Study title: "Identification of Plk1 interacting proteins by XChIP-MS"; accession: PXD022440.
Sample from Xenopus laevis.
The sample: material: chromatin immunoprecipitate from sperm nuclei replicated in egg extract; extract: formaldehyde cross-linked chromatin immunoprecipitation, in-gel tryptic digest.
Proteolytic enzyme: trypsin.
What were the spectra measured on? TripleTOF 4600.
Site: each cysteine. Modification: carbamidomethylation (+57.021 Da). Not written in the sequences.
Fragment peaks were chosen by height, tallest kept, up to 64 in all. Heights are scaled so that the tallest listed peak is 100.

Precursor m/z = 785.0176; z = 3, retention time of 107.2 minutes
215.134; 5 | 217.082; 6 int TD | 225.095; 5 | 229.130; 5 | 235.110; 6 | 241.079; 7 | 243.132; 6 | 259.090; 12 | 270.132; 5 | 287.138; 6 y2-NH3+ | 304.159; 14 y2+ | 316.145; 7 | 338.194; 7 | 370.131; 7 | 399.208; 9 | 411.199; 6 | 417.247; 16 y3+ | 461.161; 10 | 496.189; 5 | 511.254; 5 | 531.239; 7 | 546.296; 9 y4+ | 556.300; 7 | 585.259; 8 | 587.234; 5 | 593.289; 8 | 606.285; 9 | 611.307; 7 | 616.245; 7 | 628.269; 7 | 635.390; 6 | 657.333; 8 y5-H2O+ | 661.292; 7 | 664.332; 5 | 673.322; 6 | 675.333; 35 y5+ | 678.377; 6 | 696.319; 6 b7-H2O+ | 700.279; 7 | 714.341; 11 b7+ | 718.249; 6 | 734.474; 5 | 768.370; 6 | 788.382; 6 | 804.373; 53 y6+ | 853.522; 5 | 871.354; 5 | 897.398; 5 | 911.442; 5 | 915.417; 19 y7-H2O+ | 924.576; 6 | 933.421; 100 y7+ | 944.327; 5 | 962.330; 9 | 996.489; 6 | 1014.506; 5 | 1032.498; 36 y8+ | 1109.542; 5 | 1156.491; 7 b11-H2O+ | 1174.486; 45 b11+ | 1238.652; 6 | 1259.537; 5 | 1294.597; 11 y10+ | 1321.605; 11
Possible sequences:
  VIGEEGETDEDFVEEEELER [0.99]
Calculated mass: 2352.0129 Da
Error: +7.7 ppm
Matched intensity: 56%
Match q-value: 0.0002
Source protein: Lamin-B3 (lmnb3.L, P10999)
Position in protein: 547-566
Species: Xenopus laevis
Measured neutral mass: 2352.031 Da
Order not shown by the fragments: V1-E7, T8-E10, E19-R20